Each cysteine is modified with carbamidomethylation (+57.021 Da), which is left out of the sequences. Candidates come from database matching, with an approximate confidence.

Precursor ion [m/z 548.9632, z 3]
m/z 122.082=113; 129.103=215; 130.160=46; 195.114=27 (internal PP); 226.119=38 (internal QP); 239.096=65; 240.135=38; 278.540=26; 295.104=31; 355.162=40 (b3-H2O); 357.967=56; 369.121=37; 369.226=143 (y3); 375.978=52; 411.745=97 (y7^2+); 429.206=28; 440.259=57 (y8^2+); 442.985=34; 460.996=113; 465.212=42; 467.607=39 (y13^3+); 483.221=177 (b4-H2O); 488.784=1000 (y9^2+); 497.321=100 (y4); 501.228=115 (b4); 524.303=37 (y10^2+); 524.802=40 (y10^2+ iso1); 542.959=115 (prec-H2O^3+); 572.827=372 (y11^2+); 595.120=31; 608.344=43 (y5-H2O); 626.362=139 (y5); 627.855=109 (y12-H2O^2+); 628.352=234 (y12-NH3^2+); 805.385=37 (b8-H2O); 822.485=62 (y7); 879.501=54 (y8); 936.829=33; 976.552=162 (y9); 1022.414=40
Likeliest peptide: EDKQPAPGPVEKPPR
Assignment confidence: near certain, 99%
Formula: C72H117N21O23 | Calculated mass: 1643.8631 Da | Mass error: +2.8 ppm | From protein: Telomeric repeat-binding factor 2 (TERF2, Q15554) | Residues: 298-312 | Species: Homo sapiens | Order taken from the database: E1-D2, K3-Q4, P9-V10, P13-R15

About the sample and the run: Source species: Homo sapiens. Proteins were digested with trypsin. The data were collected using HCD fragmentation.